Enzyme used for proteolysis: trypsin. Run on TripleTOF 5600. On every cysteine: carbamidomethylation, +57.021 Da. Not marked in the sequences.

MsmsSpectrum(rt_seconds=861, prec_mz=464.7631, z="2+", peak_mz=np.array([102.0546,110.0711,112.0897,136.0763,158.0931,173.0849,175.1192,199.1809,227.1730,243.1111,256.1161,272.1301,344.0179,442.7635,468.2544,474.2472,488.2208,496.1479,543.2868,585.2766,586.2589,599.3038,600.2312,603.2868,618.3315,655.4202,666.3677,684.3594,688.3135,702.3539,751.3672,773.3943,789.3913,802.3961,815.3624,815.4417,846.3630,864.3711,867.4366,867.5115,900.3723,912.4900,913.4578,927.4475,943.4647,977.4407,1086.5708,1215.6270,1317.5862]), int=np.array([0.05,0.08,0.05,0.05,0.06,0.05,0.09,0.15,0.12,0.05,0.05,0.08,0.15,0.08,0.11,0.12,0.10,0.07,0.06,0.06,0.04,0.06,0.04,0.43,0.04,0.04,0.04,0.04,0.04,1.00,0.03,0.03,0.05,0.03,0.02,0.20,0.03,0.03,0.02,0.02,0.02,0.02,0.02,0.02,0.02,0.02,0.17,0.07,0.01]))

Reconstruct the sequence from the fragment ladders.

Neutral mass 927.512 Da (precursor m/z 464.7631, 2+).

y series, reading in from the C-terminus, initial value water plus a proton (19.018):
y1 175.1192: +156.1014 = R
y? 474.2472: +299.1280 = a gap, left open
y? 603.2868: +129.0396 = E
y? 702.3539: +99.0671 = V
y? 815.4417: +113.0878 = L/I
MH+ minus the last y ion: 113.08 = L/I

So far the sequence reads LLVE<gap 299.1280>R, with masses in place of the unread parts. L is written for L/I.

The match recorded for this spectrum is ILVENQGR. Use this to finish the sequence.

Gap 299.1280 -> NQG (299.123)
Calculated mass 927.514 Da; observed 927.512 Da.

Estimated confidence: 0.99
Interpreted peaks:
* 102.0546 = E immonium
* 158.0931 = y1-NH3
* 175.1192 = y1
* 199.1809 = a2
* 227.1730 = b2
* 243.1111 = internal-NQ
* 474.2472 = y4
* 585.2766 = y5-H2O
* 586.2589 = y5-NH3
* 603.2868 = y5
* 702.3539 = y6
* 815.4417 = y7